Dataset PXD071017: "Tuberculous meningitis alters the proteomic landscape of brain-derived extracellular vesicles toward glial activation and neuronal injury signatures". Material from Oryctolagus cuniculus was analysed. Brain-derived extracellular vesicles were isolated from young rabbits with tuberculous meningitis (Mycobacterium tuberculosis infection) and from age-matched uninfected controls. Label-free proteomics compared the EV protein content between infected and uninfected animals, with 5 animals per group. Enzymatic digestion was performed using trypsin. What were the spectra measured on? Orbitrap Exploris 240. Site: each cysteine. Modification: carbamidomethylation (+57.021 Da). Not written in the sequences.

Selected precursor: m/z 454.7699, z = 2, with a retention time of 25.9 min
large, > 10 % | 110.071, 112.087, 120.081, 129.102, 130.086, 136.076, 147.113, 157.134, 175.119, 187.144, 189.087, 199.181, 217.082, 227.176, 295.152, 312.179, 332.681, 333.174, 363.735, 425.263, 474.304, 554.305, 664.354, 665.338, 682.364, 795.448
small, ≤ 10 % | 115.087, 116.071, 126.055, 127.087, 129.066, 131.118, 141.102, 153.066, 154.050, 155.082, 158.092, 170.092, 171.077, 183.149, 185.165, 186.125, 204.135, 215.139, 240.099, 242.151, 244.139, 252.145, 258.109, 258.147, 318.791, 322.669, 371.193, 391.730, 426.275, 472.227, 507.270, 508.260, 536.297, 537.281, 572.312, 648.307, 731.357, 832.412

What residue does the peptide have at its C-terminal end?
Arginine, i.e. R.

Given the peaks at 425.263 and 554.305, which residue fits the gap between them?
The two peaks differ by 129.042; this matches glutamate (E), residue mass 129.043.

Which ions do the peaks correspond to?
{"175.119": "y1 +R", "312.179": "y2 +H", "425.263": "y3 +I", "554.305": "y4 +E", "682.364": "y5 +Q", "795.448": "y6 +L", "227.176": "b2 +IL", "158.092": "y1-NH3", "295.152": "y2-NH3", "536.297": "y4-H2O", "537.281": "y4-NH3", "664.354": "y5-H2O", "665.338": "y5-NH3", "332.681": "y5-H2O^2+", "333.174": "y5-NH3^2+", "199.181": "a2", "240.099": "int. QE-H2O", "242.151": "int. LQ", "258.109": "int. QE", "371.193": "int. LQE", "110.071": "H immonium", "112.087": "R-NH3 immonium"}

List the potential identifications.
ILQEIHR, 0.99

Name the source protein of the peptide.
Dipeptidyl peptidase like 10 (DPP10, G1TM04), residues 597 to 603.

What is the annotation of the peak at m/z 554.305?
The peak at m/z 554.305 belongs to y4, i.e. the last 4 residues (EIHR), charge 1+.

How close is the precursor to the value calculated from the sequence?
Expected m/z 454.7693; deviation +1.4 ppm.